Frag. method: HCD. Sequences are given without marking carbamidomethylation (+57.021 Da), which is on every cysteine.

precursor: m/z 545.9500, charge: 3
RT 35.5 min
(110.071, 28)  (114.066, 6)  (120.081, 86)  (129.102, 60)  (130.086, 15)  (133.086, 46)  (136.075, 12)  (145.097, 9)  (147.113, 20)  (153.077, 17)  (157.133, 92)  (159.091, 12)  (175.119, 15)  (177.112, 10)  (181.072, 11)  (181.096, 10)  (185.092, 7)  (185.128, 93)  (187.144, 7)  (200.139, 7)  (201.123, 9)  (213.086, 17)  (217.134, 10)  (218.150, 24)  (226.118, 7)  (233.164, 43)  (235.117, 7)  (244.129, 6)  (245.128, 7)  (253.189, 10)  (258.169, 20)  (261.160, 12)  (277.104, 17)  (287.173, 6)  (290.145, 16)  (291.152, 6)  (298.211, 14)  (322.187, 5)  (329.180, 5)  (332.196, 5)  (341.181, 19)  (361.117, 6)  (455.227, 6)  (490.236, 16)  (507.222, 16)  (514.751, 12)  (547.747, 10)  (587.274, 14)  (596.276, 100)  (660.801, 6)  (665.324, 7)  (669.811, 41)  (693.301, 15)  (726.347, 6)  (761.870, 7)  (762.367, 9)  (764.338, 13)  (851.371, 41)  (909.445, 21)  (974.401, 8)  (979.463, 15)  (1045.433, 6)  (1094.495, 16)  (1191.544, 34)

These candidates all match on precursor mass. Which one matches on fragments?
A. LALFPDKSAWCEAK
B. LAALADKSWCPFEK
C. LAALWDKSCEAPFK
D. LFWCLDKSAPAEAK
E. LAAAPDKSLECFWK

A (LALFPDKSAWCEAK).

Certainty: 90%
Fragment ions:
* 120.081 = imm F
* 129.102 = y1-18
* 130.086 = y1-17
* 147.113 = y1
* 157.133 = a2
* 159.091 = imm W
* 185.092 = internal-PD-28
* 185.128 = b2
* 200.139 = y2-18
* 201.123 = y2-17
* 213.086 = internal-PD
* 217.134 = internal-FP-28
* 218.150 = y2
* 233.164 = internal-LF-28
* 244.129 = internal-DK
* 245.128 = internal-FP
* 261.160 = internal-LF
* 287.173 = internal-KSA
* 298.211 = b3
* 329.180 = y3-18
* 332.196 = internal-ALF
* 341.181 = internal-PDK
* 361.117 = internal-CEA
* 490.236 = y8^2
* 507.222 = y4
* 547.747 = y9^2
* 587.274 = y10-18^2
* 596.276 = y10^2
* 660.801 = y11-18^2
* 669.811 = y11^2
* 693.301 = y5
* 726.347 = y12^2
* 761.870 = y13^2
* 762.367 = y13^2 M+1
* 764.338 = y6
* 851.371 = y7
* 979.463 = y8
* 1094.495 = y9
* 1191.544 = y10